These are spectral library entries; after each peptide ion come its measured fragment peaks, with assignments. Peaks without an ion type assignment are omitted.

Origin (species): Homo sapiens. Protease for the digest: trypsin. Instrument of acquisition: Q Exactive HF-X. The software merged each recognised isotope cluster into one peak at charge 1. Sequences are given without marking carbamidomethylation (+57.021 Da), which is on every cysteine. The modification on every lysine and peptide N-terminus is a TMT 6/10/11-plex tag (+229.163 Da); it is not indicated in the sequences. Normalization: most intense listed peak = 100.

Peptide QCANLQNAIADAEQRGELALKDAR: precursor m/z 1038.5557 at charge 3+
productMz=158.092, RelativeIntensity=1.0, ann=y1-NH3; productMz=175.119, RelativeIntensity=4.2, ann=y1; productMz=229.129, RelativeIntensity=1.1, ann=y2-NH3; productMz=230.170, RelativeIntensity=7.1, ann=tag ion;
productMz=246.156, RelativeIntensity=30.2, ann=y2; productMz=330.233, RelativeIntensity=1.9, ann=a1; productMz=358.228, RelativeIntensity=5.7, ann=b1; productMz=361.183, RelativeIntensity=1.0, ann=y3;
productMz=518.261, RelativeIntensity=3.1, ann=b2; productMz=589.297, RelativeIntensity=1.5, ann=b3; productMz=703.340, RelativeIntensity=3.9, ann=b4; productMz=816.424, RelativeIntensity=2.8, ann=b5;
productMz=944.482, RelativeIntensity=2.0, ann=b6; productMz=1015.646, RelativeIntensity=1.4, ann=y7; productMz=1058.525, RelativeIntensity=2.4, ann=b7; productMz=1129.562, RelativeIntensity=4.1, ann=b8;
productMz=1201.712, RelativeIntensity=2.9, ann=y9; productMz=1242.646, RelativeIntensity=1.8, ann=b9; productMz=1428.709, RelativeIntensity=5.6, ann=b11; productMz=1468.846, RelativeIntensity=1.9, ann=y11-NH3;
productMz=1485.870, RelativeIntensity=6.1, ann=y11; productMz=1668.928, RelativeIntensity=4.3, ann=y13-NH3; productMz=1685.950, RelativeIntensity=21.4, ann=y13; productMz=2056.138, RelativeIntensity=1.1, ann=y17;
productMz=2099.006, RelativeIntensity=1.2, ann=b17; productMz=2170.176, RelativeIntensity=1.7, ann=y18; productMz=2298.238, RelativeIntensity=1.6, ann=y19; productMz=2411.316, RelativeIntensity=2.2, ann=y20;
productMz=2525.361, RelativeIntensity=2.5, ann=y21; productMz=2596.403, RelativeIntensity=2.3, ann=y22; productMz=2739.401, RelativeIntensity=1.1, ann=y23-NH3; productMz=2753.474, RelativeIntensity=1.0, ann=b21;
productMz=2756.430, RelativeIntensity=6.1, ann=y23; productMz=2850.470, RelativeIntensity=3.8, ann=b22-H2O; productMz=2868.501, RelativeIntensity=15.4, ann=b22; productMz=2939.531, RelativeIntensity=1.1, ann=b23;
productMz=3113.654, RelativeIntensity=100.0, ann=precursor
Confidence in the match: almost certain

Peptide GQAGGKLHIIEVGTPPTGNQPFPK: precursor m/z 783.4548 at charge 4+
productMz=101.071, RelativeIntensity=4.3, ann=immonium Q; productMz=110.071, RelativeIntensity=10.2, ann=immonium H; productMz=120.081, RelativeIntensity=4.6, ann=immonium F; productMz=171.113, RelativeIntensity=1.9, ann=internal-TP-CO;
productMz=181.097, RelativeIntensity=1.3, ann=internal-TP-H2O; productMz=195.113, RelativeIntensity=2.0, ann=internal-PP; productMz=199.108, RelativeIntensity=3.1, ann=internal-TP; productMz=217.134, RelativeIntensity=12.3, ann=internal-PF-CO;
productMz=230.170, RelativeIntensity=20.6, ann=tag ion; productMz=237.168, RelativeIntensity=5.8, ann=y2^2; productMz=238.119, RelativeIntensity=1.3, ann=internal-GTP-H2O; productMz=243.109, RelativeIntensity=1.6, ann=internal-NQ;
productMz=245.129, RelativeIntensity=6.2, ann=internal-PF; productMz=256.129, RelativeIntensity=1.7, ann=internal-GTP; productMz=278.151, RelativeIntensity=2.8, ann=internal-TPP-H2O; productMz=296.161, RelativeIntensity=5.7, ann=internal-TPP;
productMz=353.182, RelativeIntensity=2.9, ann=internal-GTPP; productMz=370.172, RelativeIntensity=3.0, ann=internal-PTGN; productMz=376.276, RelativeIntensity=23.1, ann=y1; productMz=467.225, RelativeIntensity=11.3, ann=internal-PPTGN;
productMz=473.329, RelativeIntensity=100.0, ann=y2; productMz=486.287, RelativeIntensity=1.4, ann=b3; productMz=498.231, RelativeIntensity=3.2, ann=internal-PTGNQ; productMz=595.284, RelativeIntensity=16.9, ann=internal-PPTGNQ;
productMz=620.397, RelativeIntensity=13.1, ann=y3; productMz=717.451, RelativeIntensity=51.6, ann=y4; productMz=828.482, RelativeIntensity=4.4, ann=y5-NH3; productMz=957.587, RelativeIntensity=5.2, ann=b6;
productMz=1042.677, RelativeIntensity=2.6, ann=a7; productMz=1070.672, RelativeIntensity=13.1, ann=b7; productMz=1179.736, RelativeIntensity=13.2, ann=a8; productMz=1207.732, RelativeIntensity=65.4, ann=b8;
productMz=1214.666, RelativeIntensity=1.5, ann=y9; productMz=1292.821, RelativeIntensity=11.0, ann=a9; productMz=1294.699, RelativeIntensity=8.1, ann=y10-NH3; productMz=1311.726, RelativeIntensity=17.0, ann=y10;
productMz=1320.816, RelativeIntensity=47.5, ann=b9; productMz=1405.904, RelativeIntensity=5.3, ann=a10; productMz=1433.898, RelativeIntensity=8.4, ann=b10; productMz=1534.950, RelativeIntensity=6.7, ann=a11;
productMz=1562.942, RelativeIntensity=72.8, ann=b11; productMz=1634.018, RelativeIntensity=5.5, ann=a12; productMz=1662.012, RelativeIntensity=25.1, ann=b12; productMz=1719.033, RelativeIntensity=32.7, ann=b13;
productMz=1792.085, RelativeIntensity=11.6, ann=a14; productMz=1802.069, RelativeIntensity=50.5, ann=b14-H2O; productMz=1820.079, RelativeIntensity=18.2, ann=b14; productMz=1899.120, RelativeIntensity=4.6, ann=b15-H2O;
productMz=1917.128, RelativeIntensity=2.2, ann=b15
Confidence in the match: almost certain